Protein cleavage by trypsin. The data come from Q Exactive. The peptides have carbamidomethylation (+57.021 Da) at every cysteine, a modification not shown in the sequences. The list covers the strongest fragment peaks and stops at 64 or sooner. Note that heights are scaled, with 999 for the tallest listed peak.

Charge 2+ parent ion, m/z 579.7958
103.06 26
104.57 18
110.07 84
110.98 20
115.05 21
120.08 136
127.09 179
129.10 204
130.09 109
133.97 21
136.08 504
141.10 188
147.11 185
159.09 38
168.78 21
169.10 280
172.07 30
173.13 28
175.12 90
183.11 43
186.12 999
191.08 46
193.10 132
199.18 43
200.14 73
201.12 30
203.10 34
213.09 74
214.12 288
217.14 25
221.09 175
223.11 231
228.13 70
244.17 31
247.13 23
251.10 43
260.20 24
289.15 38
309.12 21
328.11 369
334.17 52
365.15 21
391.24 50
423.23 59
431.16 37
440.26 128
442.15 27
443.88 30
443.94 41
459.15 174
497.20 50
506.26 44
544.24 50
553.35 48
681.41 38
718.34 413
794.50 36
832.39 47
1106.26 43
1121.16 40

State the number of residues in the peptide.
It has 10 residues.

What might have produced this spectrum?
NVINPDDMIK
Estimated probability: 0.99

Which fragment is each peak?
  186.12 a2
  718.34 y6
  328.11 internal-PDD
  214.12 b2
  129.10 y1-H2O
  147.11 y1
  459.15 internal-PDDM
  130.09 y1-NH3
  423.23 b4-H2O
  391.24 y3
  832.39 y7
  442.15 internal-NPDD
  260.20 y2